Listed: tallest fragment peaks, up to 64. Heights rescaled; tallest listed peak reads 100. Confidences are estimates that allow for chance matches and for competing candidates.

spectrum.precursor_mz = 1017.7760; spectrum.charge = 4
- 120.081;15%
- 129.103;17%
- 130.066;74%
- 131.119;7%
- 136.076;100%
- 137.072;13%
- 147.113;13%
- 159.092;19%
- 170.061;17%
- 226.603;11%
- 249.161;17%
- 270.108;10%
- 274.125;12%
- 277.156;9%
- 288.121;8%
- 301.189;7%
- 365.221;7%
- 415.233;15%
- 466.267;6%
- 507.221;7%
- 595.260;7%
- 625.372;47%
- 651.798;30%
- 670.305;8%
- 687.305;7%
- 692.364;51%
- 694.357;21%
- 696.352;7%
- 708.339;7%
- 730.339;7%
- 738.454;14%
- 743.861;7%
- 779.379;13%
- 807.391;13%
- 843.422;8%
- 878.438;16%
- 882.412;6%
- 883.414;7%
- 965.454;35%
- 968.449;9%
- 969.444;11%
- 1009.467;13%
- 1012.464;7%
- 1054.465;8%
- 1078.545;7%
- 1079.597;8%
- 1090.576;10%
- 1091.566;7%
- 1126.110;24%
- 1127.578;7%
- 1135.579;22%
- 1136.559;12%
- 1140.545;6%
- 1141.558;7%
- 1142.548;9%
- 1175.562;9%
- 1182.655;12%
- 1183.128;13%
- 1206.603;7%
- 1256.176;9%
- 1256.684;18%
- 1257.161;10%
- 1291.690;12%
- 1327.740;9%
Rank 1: LC[Carbamidomethyl]AC[Carbamidomethyl]KPISEQDLAAFIADC[Carbamidomethyl]VLEENKINQVLPIGGPGK
Est. probability: 0.90
Mods: carbamidomethylation on C2, carbamidomethylation on C4 and carbamidomethylation on C19
Formula: C177H291N47O56S3
Calculated monoisotopic mass: 4067.0530 Da
Cleavages seen: 15 of 36
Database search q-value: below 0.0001
Observed mass: 4067.075 Da
Fragment ions: {"120.081": "immonium F", "129.103": "y1-H2O", "147.113": "y1", "274.125": "b2", "301.189": "y3", "415.233": "y5", "625.372": "y7", "651.798": "b11++", "670.305": "internal-PISEQD", "708.339": "b12++", "730.339": "b6", "738.454": "y8", "743.861": "b13++", "779.379": "b14++", "843.422": "b7", "1090.576": "y20++", "1126.110": "y21++", "1182.655": "y22++", "1256.176": "y23++", "1256.684": "y23++ iso1", "1291.690": "y24++"}

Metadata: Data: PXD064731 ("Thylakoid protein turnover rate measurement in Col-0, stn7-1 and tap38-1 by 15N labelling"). Organism of origin: Arabidopsis thaliana. Sample conditions: strain: Col-0; genotype: wild type; treatment: 15N metabolic labelling. Digestion of the proteins employed trypsin. The instrument in this experiment was Orbitrap Exploris 240; ions were fragmented by HCD.